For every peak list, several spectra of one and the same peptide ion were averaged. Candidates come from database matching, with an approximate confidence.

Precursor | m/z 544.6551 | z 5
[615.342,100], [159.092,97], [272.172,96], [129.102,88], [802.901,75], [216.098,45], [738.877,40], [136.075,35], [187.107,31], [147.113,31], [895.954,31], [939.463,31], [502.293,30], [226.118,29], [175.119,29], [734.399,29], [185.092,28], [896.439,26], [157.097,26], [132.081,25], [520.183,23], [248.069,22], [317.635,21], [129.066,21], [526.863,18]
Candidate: SQSC(+57.02)GPQPSWGASC(+57.02)PELRPHVEPR
Probability correct: 0.90
Elemental formula: C114H175N37O37S2
Calculated mass: 2718.2391 Da
Share of listed intensity explained: 73%
Protein: Keratinocyte proline-rich protein (KPRP, Q5T749)
Protein positions: 354-377
Order not fixed by the main ion series: S1-Q2, S3-G5, P6-P8, G11-A12, S13-C14, P15-E16, L17-R18, P19-E22
Labelled peaks: 615.342 -> y10^2, 159.092 -> imm. W, 272.172 -> y2, 802.901 -> y14^2, 216.098 -> b2, 738.877 -> y12^2, 895.954 -> y15^2, 939.463 -> y16^2, 502.293 -> y8^2, 226.118 -> internal PQ, 175.119 -> y1, 734.399 -> y6, 185.092 -> internal PS, 157.097 -> internal PS-CO, 520.183 -> b5, 248.069 -> internal SC(+57.02), 129.066 -> internal GA

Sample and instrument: The biological material was derived from Homo sapiens. Fragmented using HCD.